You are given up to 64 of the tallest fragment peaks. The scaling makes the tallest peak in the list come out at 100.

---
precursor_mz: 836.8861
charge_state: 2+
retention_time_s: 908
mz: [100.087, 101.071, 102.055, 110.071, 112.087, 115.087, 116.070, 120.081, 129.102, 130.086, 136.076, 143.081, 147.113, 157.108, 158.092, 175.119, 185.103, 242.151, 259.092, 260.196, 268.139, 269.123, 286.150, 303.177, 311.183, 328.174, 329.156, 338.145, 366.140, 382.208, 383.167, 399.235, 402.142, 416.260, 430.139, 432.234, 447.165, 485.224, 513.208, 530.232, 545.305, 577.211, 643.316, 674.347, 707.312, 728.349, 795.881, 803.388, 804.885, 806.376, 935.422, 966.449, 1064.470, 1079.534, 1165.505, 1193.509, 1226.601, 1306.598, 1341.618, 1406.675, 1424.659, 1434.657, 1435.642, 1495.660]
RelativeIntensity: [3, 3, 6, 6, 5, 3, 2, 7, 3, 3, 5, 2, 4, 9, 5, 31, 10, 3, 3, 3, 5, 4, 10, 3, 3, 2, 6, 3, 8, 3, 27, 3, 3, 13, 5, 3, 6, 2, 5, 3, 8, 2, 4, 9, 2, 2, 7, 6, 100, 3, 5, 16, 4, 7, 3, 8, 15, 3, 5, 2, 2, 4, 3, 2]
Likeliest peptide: (+27.99)-RM(+15.99)DFIYEEELQR (prob. 90%)
Mods: formylation on the N-terminus and oxidation on M2
Elemental formula: C72H109N19O25S
Explained intensity: 79%
Neutral mass: 1671.758 Da
Residues whose order the peaks leave open: none
Explained peaks: 101.071 imm. Q, 102.055 imm. E, 112.087 imm. R-NH3, 120.081 imm. F, 136.076 imm. Y, 157.108 a1, 158.092 y1-NH3, 175.119 y1, 185.103 b1, 268.139 b2-CH4SO, 286.150 y2-NH3, 303.177 y2, 383.167 b3-CH4SO, 399.235 y3-NH3, 416.260 y3, 430.139 b3-NH3, 447.165 b3, 530.232 b4-CH4SO, 545.305 y4, 577.211 b4-NH3, 643.316 b5-CH4SO, 674.347 y5, 707.312 b5, 803.388 y6, 804.885 prec-CH4SO++, 806.376 b6-CH4SO, 935.422 b7-CH4SO, 966.449 y7, 1064.470 b8-CH4SO, 1079.534 y8, 1193.509 b9-CH4SO, 1226.601 y9, 1306.598 b10-CH4SO, 1341.618 y10, 1424.659 y11-CH4SO, 1434.657 b11-CH4SO

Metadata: Digestion enzyme: trypsin. Instrument: Q Exactive.